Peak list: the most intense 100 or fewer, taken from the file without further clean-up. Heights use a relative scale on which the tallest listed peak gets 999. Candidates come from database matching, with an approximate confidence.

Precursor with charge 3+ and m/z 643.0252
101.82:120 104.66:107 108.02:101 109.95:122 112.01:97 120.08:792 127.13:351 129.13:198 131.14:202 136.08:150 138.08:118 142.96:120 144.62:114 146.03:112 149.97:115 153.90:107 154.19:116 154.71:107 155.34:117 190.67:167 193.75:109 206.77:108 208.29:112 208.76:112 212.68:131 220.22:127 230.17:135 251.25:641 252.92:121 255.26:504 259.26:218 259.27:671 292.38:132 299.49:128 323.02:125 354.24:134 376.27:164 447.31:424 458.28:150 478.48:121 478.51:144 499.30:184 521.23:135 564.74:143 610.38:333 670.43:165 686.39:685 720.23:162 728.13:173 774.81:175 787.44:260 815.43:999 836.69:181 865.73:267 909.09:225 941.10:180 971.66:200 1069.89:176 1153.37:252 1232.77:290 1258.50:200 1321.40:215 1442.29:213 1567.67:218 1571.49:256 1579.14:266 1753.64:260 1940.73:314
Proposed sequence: [+229.1629]-LDIDEFQNLYAK[+229.1629]
Confidence: firm
Alternative assignments: none
Mods: a TMT 6/10/11-plex tag on the N-terminus and a TMT 6/10/11-plex tag on K12
Chemical formula: C83[13C]8H141N17[15N]2O26
Calculated monoisotopic mass: 1926.0504 Da
Precursor mass error: +1.7 ppm
Share of listed intensity explained: 32%
Bonds covered: 6 of 11
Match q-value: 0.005
Protein match: Plastin-3 (MGAL_10B016256, A0A8B6C763)
Taxon: Mytilus galloprovincialis
Stretches of unproven order: L1-D2, I3-D4, F6-L9
Identified fragments:
ion	m/z
y1	376.27
y2	447.31
y3	610.38
b2	458.28
b4	686.39
b5	815.43
a5	787.44
immonium F	120.08
immonium Y	136.08
whole tag	230.17
reporter	127.13
reporter	129.13
reporter	131.14

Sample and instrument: Source organism: Mytilus galloprovincialis. Protein digestion was performed with trypsin. The measurements were made on LTQ Orbitrap Elite.